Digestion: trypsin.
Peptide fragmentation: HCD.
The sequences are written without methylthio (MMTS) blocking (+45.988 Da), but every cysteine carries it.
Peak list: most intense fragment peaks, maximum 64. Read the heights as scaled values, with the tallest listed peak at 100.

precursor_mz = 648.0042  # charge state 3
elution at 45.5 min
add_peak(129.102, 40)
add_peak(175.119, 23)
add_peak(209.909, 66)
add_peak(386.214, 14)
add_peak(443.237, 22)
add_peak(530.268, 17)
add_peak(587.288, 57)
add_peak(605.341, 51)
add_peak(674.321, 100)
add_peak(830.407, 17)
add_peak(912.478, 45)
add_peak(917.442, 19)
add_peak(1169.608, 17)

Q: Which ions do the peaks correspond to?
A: 674.321 -> y8; 587.288 -> y7; 912.478 -> b9; 175.119 -> y1; 443.237 -> y5; 917.442 -> y11; 830.407 -> y10; 530.268 -> y6; 1169.608 -> b12; 386.214 -> y4

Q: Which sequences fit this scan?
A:
#1 KLAAENGLDLSGVSGSGPGGR, 0.99

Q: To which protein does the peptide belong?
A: Dihydrolipoyllysine-residue acetyltransferase component of pyruvate dehydrogenase complex, mitochondrial (dlat-1, Q19749, Caenorhabditis elegans), residues 228 to 248.

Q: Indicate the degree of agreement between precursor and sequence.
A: That is an error of -0.4 ppm, since the calculated m/z is 648.0045.

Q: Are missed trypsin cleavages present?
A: The sequence shows 1: after K1.

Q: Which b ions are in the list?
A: b9 and b12.